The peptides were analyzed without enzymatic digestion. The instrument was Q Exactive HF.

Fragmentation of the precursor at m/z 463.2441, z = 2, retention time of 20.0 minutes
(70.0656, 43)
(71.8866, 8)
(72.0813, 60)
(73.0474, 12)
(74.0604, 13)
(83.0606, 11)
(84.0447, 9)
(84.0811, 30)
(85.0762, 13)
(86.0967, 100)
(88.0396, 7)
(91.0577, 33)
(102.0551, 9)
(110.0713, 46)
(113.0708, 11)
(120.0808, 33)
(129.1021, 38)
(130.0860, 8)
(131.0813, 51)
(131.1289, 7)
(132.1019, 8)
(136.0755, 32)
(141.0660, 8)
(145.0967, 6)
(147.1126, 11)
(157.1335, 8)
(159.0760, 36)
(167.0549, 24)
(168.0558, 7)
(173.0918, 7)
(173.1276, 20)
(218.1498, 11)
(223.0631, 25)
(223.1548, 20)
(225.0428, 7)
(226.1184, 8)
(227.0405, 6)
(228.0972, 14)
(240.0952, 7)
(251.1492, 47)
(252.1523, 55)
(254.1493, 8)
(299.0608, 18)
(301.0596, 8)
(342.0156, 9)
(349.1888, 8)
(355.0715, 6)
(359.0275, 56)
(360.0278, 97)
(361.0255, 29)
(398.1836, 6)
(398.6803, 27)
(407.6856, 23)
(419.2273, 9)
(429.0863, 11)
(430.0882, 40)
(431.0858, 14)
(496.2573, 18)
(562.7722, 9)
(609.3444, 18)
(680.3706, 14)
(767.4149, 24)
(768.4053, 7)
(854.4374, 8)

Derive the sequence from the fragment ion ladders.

The 2+ precursor at m/z 463.2441 corresponds to a neutral mass of 924.474 Da.

Reading the y ions from the C-terminus, with water plus a proton (19.018) as the start:
y1 147.1126: +128.0948 = K
y2 218.1498: +71.0372 = A
y3 349.1888: +131.0390 = M
y4 496.2573: +147.0685 = F
y5 609.3444: +113.0871 = L/I
y6 680.3706: +71.0262 = A
y7 767.4149: +87.0443 = S
y8 854.4374: +87.0225 = S
Beyond the last y ion, up to the whole peptide (MH+): 71.04 = A

The match is ASSALFMAK (calculated mass 924.474 Da). Telling L from I takes more than these masses.

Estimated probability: 0.99
Ions assigned: [(147.1126, "y1"), (218.1498, "y2"), (349.1888, "y3"), (496.2573, "y4"), (609.3444, "y5"), (680.3706, "y6"), (767.4149, "y7"), (854.4374, "y8"), (159.0760, "b2"), (129.1021, "y1-H2O"), (130.0860, "y1-NH3"), (141.0660, "b2-H2O"), (228.0972, "b3-H2O"), (131.0813, "a2"), (419.2273, "internal-SALF"), (84.0811, "imm(K-NH3)"), (86.0967, "imm(L/I)"), (120.0808, "imm(F)")]